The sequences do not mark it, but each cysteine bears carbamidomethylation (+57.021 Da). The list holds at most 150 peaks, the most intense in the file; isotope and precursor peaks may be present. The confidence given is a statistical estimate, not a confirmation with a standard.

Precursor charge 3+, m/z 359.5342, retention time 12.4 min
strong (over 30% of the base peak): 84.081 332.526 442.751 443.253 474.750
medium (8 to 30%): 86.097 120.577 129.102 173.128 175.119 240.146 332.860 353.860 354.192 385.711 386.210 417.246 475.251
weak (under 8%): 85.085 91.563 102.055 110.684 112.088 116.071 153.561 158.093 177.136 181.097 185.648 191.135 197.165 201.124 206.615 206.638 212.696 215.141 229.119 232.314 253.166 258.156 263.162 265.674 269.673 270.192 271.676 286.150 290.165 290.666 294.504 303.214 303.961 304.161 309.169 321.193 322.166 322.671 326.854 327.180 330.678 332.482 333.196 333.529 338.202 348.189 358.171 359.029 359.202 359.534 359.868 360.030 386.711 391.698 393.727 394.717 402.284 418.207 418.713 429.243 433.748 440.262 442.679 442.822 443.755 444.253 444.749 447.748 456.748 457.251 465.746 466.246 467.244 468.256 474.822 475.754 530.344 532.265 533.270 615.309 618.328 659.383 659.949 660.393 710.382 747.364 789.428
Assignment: KLRM[+15.9949]DLER (50%); else KIRM[+15.9949]DLER (50%)
These differ only by I and L, which have the same mass.
Precursor neutral mass: 1075.581 Da
Peak identities for the first candidate: y1 175.119, y2 304.161, y3 417.246, y6(2+) 418.207, y7(2+) 474.750, b5(2+) 330.678, y1-NH3 158.093, y2-H2O 286.150, y5-CH4SO 615.309, y6-CH4SO(2+) 386.210, y7-CH4SO(2+) 442.751, y7-H2O(2+) 465.746, b3-NH3(2+) 191.135, b5-NH3(2+) 322.166, parent-CH4SO(3+) 338.202, parent-NH3(3+) 353.860, parent(3+) 359.534, K-NH3 immonium 84.081, L/I immonium 86.097, E immonium 102.055, R-NH3 immonium 112.088, K-NH3 immonium isotope 85.085, parent-NH3(3+) isotope 354.192, parent(3+) isotope 359.868, y6-CH4SO(2+) isotope 386.711, y7-CH4SO(2+) isotope 443.253, y7-CH4SO(2+) 2nd isotope 443.755, y7-CH4SO(2+) 3rd isotope 444.253, y7-H2O(2+) isotope 466.246, y7(2+) isotope 475.251, y7(2+) 2nd isotope 475.754

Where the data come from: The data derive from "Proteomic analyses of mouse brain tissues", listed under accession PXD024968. The biological source of the sample is Mus musculus. Cleavage enzyme: trypsin. The instrument was Q Exactive HF, and the fragmentation method was HCD.